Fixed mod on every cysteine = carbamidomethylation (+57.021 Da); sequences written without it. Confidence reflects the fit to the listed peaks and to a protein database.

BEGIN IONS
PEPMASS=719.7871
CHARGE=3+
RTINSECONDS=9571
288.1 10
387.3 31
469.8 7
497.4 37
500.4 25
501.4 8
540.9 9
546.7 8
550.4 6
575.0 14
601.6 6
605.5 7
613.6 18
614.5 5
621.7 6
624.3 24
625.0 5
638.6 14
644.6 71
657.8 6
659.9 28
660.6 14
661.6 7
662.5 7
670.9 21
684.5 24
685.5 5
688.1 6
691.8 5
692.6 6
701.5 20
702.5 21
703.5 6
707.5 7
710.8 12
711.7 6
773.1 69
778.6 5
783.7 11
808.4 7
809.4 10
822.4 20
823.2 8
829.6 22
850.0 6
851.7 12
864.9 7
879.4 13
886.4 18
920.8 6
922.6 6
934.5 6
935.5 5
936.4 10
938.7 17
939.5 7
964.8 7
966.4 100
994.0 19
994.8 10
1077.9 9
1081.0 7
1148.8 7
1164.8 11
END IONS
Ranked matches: {"IIPPIAMLDISPIVAILVLR": "near certain"}
Modifications: none
Backbone bonds with an ion: 11 of 19
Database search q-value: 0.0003
Source protein: Uncharacterized membrane protein YlmG (ylmG, O31729)
Neutral mass: 2156.339 Da
Order not shown by the fragments: P3-A6, M7-D9, P12-I13, L19-R20
Identified fragments:
288.1,y2
387.3,y3
500.4,y4
613.6,y5
684.5,y6
783.7,y7
994.0,y9
497.4,y9^2
1081.0,y10
540.9,y10^2
966.4,y18^2
605.5,b6
964.8,b9
1164.8,b11
688.1,b13^2
773.1,b15^2
829.6,b16^2
886.4,b17^2
702.5,y13-H2O^2
501.4,y4 M+1
614.5,y5 M+1
685.5,y6 M+1
994.8,y9 M+1

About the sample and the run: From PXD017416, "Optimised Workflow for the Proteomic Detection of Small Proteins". Organism of origin: Bacillus subtilis subsp. subtilis str. 168. The sample: strain: 168 trp+; material: cells; extract: trypsin digest; method: LTQ Orbitrap Elite, CID. Digest: trypsin. The technique used to fragment the peptides was CID. Expect fragment mass errors of up to 0.5 m/z.